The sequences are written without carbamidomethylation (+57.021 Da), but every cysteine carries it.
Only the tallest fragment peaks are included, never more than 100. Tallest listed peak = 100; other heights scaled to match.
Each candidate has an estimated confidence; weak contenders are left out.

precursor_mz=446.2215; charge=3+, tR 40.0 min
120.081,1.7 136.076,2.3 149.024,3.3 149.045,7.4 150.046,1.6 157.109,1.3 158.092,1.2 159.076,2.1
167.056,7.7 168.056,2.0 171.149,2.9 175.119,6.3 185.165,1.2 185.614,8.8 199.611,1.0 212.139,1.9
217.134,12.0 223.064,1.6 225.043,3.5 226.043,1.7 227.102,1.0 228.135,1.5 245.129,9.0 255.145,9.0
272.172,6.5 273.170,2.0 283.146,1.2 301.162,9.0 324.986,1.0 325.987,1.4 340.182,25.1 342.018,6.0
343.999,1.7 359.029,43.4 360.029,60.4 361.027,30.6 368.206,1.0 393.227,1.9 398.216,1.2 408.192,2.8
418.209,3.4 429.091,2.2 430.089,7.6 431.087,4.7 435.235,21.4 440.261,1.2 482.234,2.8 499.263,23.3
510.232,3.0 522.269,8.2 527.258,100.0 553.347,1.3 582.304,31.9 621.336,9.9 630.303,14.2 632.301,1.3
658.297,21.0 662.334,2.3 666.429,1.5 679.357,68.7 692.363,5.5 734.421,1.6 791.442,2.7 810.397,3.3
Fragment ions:
| m/z | ion |
|---|---|
| 120.081 | Imm-F |
| 136.076 | Imm-Y |
| 157.109 | y1-H2O |
| 158.092 | y1-NH3 |
| 175.119 | y1 |
| 199.611 | b4(2+) |
| 217.134 | internal PF-CO |
| 227.102 | internal PE |
| 245.129 | internal PF |
| 255.145 | y2-NH3 |
| 272.172 | y2 |
| 273.170 | a3 |
| 301.162 | b3 |
| 340.182 | y5(2+) |
| 398.216 | b4 |
| 408.192 | internal PFY |
| 418.209 | y3-NH3 |
| 435.235 | y3 |
| 499.263 | a5 |
| 510.232 | b5-NH3 |
| 527.258 | b5 |
| 582.304 | y4 |
| 630.303 | a6 |
| 658.297 | b6 |
| 662.334 | y5-NH3 |
| 679.357 | y5 |
| 810.397 | y6 |
Call: RGSPEMPFYPR
Probability: 0.99
Close rivals: none
Error: +2.5 ppm; Organism: Homo sapiens

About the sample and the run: Sample origin: Homo sapiens. The digesting enzyme was trypsin. Fragmentation was carried out by HCD.